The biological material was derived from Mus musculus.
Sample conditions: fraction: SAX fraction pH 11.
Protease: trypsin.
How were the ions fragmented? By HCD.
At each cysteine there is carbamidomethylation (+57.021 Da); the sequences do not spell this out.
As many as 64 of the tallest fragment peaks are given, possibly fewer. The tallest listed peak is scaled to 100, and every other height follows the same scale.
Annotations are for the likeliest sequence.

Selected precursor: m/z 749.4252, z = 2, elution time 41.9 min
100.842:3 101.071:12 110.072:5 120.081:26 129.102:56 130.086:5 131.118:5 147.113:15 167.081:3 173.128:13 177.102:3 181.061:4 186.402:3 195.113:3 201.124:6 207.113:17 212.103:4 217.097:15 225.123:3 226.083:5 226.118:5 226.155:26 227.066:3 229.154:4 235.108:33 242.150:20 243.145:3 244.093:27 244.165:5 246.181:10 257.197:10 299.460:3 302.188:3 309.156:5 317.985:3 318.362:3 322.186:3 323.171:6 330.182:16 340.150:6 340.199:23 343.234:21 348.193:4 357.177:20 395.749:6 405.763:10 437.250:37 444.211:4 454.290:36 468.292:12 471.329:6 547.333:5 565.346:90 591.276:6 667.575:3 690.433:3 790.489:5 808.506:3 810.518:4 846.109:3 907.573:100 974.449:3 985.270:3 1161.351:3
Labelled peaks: [(246.181, "y2 +KV"), (343.234, "y3 +P"), (471.329, "y4 +K"), (810.518, "y7 +PNK"), (405.763, "y7^2"), (907.573, "y8 +P"), (454.290, "y8^2"), (235.108, "b2 +FS"), (348.193, "b3 +L"), (591.276, "b5 +QD"), (229.154, "y2-NH3"), (217.097, "b2-H2O"), (330.182, "b3-H2O"), (207.113, "a2"), (309.156, "PPN internal"), (340.199, "PNK internal"), (357.177, "LQD internal"), (437.250, "PPNK internal"), (444.211, "SLQD internal"), (468.292, "PNKK internal"), (565.346, "PPNKK internal"), (101.071, "imm. Q"), (120.081, "imm. F")]
Potential peptides: {"FSLQDPPNKKPKV": "99%"}
Modifications: none
Explained intensity: 63%
Backbone bonds with an ion: 7 of 12
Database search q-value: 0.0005
Species: Mus musculus
Precursor neutral mass: 1496.836 Da